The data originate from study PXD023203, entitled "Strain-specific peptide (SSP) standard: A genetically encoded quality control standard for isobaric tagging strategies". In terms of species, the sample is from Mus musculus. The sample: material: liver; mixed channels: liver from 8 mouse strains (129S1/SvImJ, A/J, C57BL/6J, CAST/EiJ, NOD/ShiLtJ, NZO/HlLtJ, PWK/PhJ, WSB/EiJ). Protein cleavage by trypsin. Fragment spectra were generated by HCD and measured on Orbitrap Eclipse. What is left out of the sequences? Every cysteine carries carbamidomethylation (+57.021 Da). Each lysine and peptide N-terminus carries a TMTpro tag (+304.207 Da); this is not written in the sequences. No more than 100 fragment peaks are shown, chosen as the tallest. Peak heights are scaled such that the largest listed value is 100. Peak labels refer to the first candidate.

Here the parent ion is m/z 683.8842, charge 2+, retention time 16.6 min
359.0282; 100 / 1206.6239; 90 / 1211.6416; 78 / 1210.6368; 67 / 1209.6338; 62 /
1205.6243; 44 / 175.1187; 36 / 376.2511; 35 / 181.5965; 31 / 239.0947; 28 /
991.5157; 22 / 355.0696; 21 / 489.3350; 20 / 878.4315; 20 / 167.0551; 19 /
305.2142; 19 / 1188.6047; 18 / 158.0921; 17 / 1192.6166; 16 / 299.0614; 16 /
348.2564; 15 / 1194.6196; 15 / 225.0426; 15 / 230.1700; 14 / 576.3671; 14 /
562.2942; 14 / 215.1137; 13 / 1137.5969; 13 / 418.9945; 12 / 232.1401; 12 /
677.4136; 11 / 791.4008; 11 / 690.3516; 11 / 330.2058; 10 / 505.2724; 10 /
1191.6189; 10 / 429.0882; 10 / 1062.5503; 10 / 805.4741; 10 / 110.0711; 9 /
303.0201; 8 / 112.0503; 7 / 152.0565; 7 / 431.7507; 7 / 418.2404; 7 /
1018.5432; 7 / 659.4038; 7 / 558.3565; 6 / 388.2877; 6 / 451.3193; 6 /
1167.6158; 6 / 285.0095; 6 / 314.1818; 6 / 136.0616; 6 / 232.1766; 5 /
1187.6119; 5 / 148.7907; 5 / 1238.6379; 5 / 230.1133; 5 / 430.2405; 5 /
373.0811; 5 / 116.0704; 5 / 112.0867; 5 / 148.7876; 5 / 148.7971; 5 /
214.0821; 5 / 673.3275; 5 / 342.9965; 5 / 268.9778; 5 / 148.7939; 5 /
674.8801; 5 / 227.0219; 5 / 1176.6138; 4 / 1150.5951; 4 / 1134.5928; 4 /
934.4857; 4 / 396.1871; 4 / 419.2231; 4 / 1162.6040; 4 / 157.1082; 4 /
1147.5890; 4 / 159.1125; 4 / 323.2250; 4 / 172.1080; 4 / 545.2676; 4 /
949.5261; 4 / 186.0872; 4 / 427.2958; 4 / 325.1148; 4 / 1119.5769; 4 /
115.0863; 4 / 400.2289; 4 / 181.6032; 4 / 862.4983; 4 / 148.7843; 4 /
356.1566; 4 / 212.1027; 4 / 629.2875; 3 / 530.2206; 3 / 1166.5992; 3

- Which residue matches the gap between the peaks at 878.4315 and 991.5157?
  Between the peaks lies a gap of 113.0842, matching leucine or isoleucine (L/I), for which the residue mass is 113.0841.

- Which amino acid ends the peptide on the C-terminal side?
  Arginine (R)

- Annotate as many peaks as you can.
  175.1187 = y1, 376.2511 = b1, 991.5157 = y10, 489.3350 = b2, 878.4315 = y9, 305.2142 = cleaved tag, 158.0921 = y1-NH3, 348.2564 = a1, 576.3671 = b3, 562.2942 = y6, 215.1137 = y2-NH3, 232.1401 = y2, 677.4136 = b4, 791.4008 = y8, 690.3516 = y7, 505.2724 = y5, 805.4741 = b5, 418.2404 = y4, 1018.5432 = b8-H2O, 659.4038 = b4-H2O, 558.3565 = b3-H2O, 314.1818 = y3-NH3, 112.0867 = imm. R-NH3, 673.3275 = y7-NH3, 674.8801 = prec-H2O++, 157.1082 = y1-H2O, 545.2676 = y6-NH3, 949.5261 = b7, 400.2289 = y4-H2O, 862.4983 = b6

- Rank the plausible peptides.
  #1 ALSTQGSSVGR	almost certain

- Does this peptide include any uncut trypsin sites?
  No missed sites.

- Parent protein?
  Asialoglycoprotein receptor 1 (Asgr1, P34927), residues 89 to 99.